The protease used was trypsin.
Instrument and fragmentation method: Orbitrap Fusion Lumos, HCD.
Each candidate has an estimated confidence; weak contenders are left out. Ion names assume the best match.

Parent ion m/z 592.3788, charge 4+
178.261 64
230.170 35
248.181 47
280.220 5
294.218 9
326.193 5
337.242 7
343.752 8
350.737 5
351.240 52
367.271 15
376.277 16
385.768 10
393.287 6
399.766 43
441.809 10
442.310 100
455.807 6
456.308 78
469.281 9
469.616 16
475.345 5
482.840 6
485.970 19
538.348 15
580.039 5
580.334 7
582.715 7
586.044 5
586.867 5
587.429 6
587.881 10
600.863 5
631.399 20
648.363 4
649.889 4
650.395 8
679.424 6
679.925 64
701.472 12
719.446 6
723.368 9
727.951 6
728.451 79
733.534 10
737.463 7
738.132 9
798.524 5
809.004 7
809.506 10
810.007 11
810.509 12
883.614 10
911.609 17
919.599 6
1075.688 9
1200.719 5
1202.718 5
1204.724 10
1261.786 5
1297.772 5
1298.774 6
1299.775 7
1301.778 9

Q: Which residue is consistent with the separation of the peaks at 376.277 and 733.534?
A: The peaks are 357.257 apart, matching lysine (K) with a TMT 6/10/11-plex tag with residue mass 357.258.

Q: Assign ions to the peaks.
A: intact tag (230.170), b1^2+ (294.218), b2^2+ (351.240), y2^2+ (367.271), y1 (376.277), b3^2+ (399.766), b4^2+ (456.308), y10^3+ (485.970), y6^2+ (538.348), b1 (587.429), y7^2+ (587.881), y8^2+ (631.399), y9^2+ (679.925), b2 (701.472), y10-H2O^2+ (719.446), y10^2+ (728.451), y2 (733.534), b3 (798.524), a4 (883.614), b4 (911.609), y4 (919.599), y6 (1075.688), y8 (1261.786)

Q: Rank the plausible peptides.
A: [+229.1629]-K[+229.1629]NPLPPSVGVADK[+229.1629]K[+229.1629]
Estimated probability: 99%

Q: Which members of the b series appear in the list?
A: b1, b2, b3 and b4.